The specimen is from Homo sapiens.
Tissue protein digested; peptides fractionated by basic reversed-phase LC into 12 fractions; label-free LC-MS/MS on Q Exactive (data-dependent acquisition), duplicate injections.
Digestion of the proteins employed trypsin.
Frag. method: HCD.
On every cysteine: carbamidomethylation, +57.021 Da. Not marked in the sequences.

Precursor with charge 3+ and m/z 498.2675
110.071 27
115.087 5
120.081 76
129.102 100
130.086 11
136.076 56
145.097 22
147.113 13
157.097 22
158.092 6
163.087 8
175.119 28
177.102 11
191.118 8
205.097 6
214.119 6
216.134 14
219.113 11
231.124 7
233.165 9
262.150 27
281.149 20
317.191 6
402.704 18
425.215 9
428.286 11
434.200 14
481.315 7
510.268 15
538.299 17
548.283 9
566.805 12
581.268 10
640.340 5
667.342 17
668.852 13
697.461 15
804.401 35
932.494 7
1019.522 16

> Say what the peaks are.
y1 +R 175.119 | y2 +S 262.150 | y3 +Y 425.215 | y4 +L 538.299 | y5 +E 667.342 | y6 +H 804.401 | y6^2+ 402.704 | y7 +K 932.494 | y8 +S 1019.522 | y8^2+ 510.268 | y9^2+ +I 566.805 | y10^2+ +F 640.340 | y11^2+ +G 668.852 | b1 +[Carbamyl]-L 157.097 | b2 +G 214.119 | y1-17 158.092 | a1 129.102 | int(GF-28) 177.102 | int(GF) 205.097 | int(SK) 216.134 | imm H 110.071 | imm F 120.081 | imm Y 136.076

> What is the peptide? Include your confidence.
{"[Carbamyl]-LGFISKHELYSR": 0.99}

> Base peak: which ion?
m/z 129.102: a1, the first residue (L), charge 1+, minus CO.

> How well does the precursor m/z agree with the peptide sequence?
Calculated m/z: 498.2684; error: -1.8 ppm.

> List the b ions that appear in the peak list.
b1 and b2.

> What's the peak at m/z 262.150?
m/z 262.150, ion y2, the last 2 residues (SR), charge 1+.